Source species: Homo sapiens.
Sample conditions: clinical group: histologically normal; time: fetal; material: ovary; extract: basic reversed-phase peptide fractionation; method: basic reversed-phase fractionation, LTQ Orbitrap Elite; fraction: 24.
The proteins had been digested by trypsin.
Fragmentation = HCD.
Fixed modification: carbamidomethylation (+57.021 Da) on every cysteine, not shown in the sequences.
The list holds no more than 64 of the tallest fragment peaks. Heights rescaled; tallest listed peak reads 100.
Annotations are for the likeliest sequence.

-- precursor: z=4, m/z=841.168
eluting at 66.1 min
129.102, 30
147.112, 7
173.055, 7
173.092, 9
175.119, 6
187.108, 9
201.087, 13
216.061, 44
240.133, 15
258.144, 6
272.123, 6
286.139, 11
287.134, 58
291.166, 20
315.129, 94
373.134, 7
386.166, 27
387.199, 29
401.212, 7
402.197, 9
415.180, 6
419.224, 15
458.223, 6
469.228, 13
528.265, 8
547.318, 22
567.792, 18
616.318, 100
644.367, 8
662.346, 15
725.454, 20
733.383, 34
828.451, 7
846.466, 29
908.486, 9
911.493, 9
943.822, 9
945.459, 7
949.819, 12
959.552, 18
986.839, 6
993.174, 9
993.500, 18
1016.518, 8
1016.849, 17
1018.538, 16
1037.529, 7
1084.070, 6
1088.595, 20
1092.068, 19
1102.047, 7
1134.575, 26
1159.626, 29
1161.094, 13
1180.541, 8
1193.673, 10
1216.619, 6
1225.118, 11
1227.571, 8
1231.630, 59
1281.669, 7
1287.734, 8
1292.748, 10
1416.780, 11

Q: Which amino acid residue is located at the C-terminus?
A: K = lysine.

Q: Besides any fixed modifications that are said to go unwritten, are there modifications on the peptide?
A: Yes, it is modified: carbamylation on the N-terminus.

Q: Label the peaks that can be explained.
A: b(3) 315.13, a(3) 287.13, b(2) 216.06, y(7) 733.38, y(1)-H2O 129.10, y(8) 846.47, y(11) 1159.63, b(4) 386.17, y(5) 547.32, y(10) 1088.60, y(3) 291.17, y(20)(2+) 1092.07, y(9) 959.55, y(28)(3+) isotope 1016.85, y(19)(2+) 1018.54, y(6) 662.35, internal EK-H2O 240.13, y(4) 419.22, internal AE 201.09, y(26)(3+) 949.82, internal DVA 286.14, y(13) 1416.78, y(22)(2+) 1225.12, y(2)-NH3 187.11, y(4)-NH3 402.20, internal AE-CO 173.09, y(28)(3+) 1016.52, y(12)(2+) 644.37, y(12) 1287.73, y(8)-H2O 828.45, internal AEGD 373.13, internal GD 173.06, y(23)(2+) 1281.67, y(1) 147.11, y(4)-H2O 401.21, internal EK 258.14, internal DVAE 415.18, internal EKAE 458.22

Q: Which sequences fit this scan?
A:
  (+43.01)-GDVAEGDLIEHFSQFGTVEKAEIIADKQSGK (prob. 99%)

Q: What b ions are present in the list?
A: b2, b3 and b4.

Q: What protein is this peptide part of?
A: Heterogeneous nuclear ribonucleoprotein A0 (HNRNPA0, Q13151), residues 107 to 137.